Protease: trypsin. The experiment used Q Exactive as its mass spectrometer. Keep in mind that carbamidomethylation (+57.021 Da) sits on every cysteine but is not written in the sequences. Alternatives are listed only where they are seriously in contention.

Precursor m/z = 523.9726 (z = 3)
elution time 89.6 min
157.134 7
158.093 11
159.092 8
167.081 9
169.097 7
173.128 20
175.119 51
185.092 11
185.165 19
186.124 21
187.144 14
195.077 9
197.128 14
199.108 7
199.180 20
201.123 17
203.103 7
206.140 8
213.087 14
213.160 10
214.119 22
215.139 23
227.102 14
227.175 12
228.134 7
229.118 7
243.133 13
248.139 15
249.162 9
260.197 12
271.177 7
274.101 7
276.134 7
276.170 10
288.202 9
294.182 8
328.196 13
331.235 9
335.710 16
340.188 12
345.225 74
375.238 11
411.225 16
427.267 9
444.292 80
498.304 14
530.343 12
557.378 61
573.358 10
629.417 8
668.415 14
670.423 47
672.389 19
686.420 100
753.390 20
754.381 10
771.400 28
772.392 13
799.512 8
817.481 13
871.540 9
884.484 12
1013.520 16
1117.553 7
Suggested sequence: GKVNVGDTIEIVGLR
Confidence: confident
Chemical formula: C68H120N20O22
Mass error: +4.7 ppm
Backbone bonds with an ion: 9 of 14
Neutral mass: 1568.896 Da
Order taken from the database: G1-K2, V3-V5, G6-T8
Peak identities: 175.119 is y1; 288.202 is y2; 345.225 is y3; 444.292 is y4; 557.378 is y5; 686.420 is y6; 186.124 is b2; 498.304 is b5; 771.400 is b8; 884.484 is b9; 1013.520 is b10; 158.093 is y1-17; 271.177 is y2-17; 328.196 is y3-17; 427.267 is y4-17; 668.415 is y6-18; 169.097 is b2-17; 753.390 is b8-18; 185.165 is internal-IV-28; 187.144 is internal-TI-28; 197.128 is internal-TI-18; 213.160 is internal-IV; 214.119 is internal-VN; 215.139 is internal-TI; 243.133 is internal-IE